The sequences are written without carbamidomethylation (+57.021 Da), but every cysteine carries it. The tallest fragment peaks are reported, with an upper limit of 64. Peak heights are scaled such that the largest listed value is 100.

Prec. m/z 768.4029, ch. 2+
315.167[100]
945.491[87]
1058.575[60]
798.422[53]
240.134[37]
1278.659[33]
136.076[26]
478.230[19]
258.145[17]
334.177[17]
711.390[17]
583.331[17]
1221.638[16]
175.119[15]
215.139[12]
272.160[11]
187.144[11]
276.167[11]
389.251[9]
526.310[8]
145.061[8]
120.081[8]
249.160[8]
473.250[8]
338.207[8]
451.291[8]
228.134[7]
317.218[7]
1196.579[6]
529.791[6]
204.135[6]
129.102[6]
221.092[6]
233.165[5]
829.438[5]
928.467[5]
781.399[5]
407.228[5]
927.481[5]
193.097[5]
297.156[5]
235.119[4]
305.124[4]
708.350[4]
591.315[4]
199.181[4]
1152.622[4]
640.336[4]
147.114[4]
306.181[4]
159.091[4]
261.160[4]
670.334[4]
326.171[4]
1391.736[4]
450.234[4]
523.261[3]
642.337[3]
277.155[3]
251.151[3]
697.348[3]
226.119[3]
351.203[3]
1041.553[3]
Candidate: [Carbamyl]-TLGYLFSQGHLTR 99%
Mods: carbamylation on the N-terminus | Chemical formula: C69H106N20O20 | Bonds covered: 12 of 12 | From protein: Double-stranded RNA-specific adenosine deaminase (ADAR, P55265) | Protein positions: 1066-1078 | Measured neutral mass: 1534.791 Da | Residues the ladder does not order: none
Marked peaks:
315.167[100] "b3"
945.491[87] "y8"
1058.575[60] "y9"
798.422[53] "y7"
240.134[37] "b2-H2O"
1278.659[33] "y11"
136.076[26] "Imm-Y"
478.230[19] "b4"
258.145[17] "b2"
334.177[17] "int. LGY"
711.390[17] "y6"
583.331[17] "y5"
1221.638[16] "y10"
175.119[15] "y1"
215.139[12] "int. LT"
272.160[11] "n/a"
187.144[11] "int. LT-CO"
276.167[11] "y2"
389.251[9] "y3"
526.310[8] "y4"
145.061[8] "b1"
120.081[8] "Imm-F"
249.160[8] "int. YL-CO"
473.250[8] "y8++"
338.207[8] "n/a"
451.291[8] "n/a"
228.134[7] "n/a"
317.218[7] "n/a"
1196.579[6] "n/a"
529.791[6] "y9++"
204.135[6] "n/a"
129.102[6] "n/a"
221.092[6] "int. GY"
233.165[5] "int. LF-CO"
829.438[5] "n/a"
928.467[5] "y8-NH3"
781.399[5] "y7-NH3"
407.228[5] "n/a"
927.481[5] "y8-H2O"
193.097[5] "int. GY-CO"
297.156[5] "b3-H2O"
235.119[4] "n/a"
305.124[4] "n/a"
708.350[4] "n/a"
591.315[4] "b5"
199.181[4] "n/a"
1152.622[4] "n/a"
640.336[4] "n/a"
147.114[4] "n/a"
306.181[4] "n/a"
159.091[4] "n/a"
261.160[4] "int. LF"
670.334[4] "n/a"
326.171[4] "n/a"
1391.736[4] "y12"
450.234[4] "a4"
523.261[3] "n/a"
642.337[3] "n/a"
277.155[3] "int. YL"
251.151[3] "int. HL"
697.348[3] "n/a"
226.119[3] "n/a"
351.203[3] "n/a"
1041.553[3] "y9-NH3"

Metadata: Biological source: Homo sapiens. Experimental condition: clinical group: histologically normal; time: adult; material: monocytes; extract: basic reversed-phase peptide fractionation; method: basic reversed-phase fractionation, LTQ Orbitrap Elite; fraction: 05. Fragmentation type: HCD.